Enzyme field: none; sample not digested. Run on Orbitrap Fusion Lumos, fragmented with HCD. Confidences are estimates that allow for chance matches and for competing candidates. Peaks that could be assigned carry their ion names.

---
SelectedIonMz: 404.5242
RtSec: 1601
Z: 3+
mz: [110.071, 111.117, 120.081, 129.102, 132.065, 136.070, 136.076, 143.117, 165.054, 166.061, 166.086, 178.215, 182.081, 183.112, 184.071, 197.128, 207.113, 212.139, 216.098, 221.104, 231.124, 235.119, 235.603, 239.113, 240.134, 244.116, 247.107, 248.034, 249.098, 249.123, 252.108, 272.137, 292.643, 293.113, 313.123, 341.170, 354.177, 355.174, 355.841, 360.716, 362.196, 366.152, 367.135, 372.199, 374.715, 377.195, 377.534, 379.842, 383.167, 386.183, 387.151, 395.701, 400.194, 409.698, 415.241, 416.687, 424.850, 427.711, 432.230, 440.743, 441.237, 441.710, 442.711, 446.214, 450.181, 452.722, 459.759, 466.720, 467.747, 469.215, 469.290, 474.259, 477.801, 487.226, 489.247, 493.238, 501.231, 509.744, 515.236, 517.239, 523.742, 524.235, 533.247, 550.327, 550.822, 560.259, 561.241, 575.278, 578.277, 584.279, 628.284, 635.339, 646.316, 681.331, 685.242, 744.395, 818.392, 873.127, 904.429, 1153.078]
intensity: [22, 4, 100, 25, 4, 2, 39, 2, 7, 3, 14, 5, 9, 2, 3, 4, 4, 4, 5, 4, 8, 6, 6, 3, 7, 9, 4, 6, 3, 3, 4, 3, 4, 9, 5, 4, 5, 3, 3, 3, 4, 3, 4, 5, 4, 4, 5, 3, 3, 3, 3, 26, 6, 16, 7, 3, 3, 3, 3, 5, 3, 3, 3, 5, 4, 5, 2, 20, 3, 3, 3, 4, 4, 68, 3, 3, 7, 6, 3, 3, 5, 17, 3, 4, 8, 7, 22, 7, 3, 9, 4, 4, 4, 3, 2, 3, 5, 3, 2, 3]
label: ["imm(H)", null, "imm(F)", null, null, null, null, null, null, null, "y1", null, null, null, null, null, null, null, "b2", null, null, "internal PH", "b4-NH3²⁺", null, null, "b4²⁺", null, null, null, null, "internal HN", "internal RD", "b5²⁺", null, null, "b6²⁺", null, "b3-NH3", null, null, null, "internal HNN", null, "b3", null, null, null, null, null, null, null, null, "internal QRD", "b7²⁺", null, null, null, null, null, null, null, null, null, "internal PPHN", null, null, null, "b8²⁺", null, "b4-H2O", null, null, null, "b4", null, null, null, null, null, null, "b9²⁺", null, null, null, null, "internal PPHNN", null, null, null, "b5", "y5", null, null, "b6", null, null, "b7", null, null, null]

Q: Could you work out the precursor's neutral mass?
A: (m/z − 1.00728) × 3 = 1210.551 Da.

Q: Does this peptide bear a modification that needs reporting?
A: No, none.

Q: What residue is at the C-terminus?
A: F, phenylalanine.

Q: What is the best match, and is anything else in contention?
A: SQRDPPHNNF, 99%

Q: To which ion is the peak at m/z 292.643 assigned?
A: m/z 292.643: b5²⁺, the first 5 residues (SQRDP), charge 2+.

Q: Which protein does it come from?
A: SUMO-activating enzyme subunit 1 (SAE1, Q9UBE0), residues 319 to 328.

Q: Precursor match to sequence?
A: The mass error is +2.3 ppm, as the calculated m/z is 404.5233.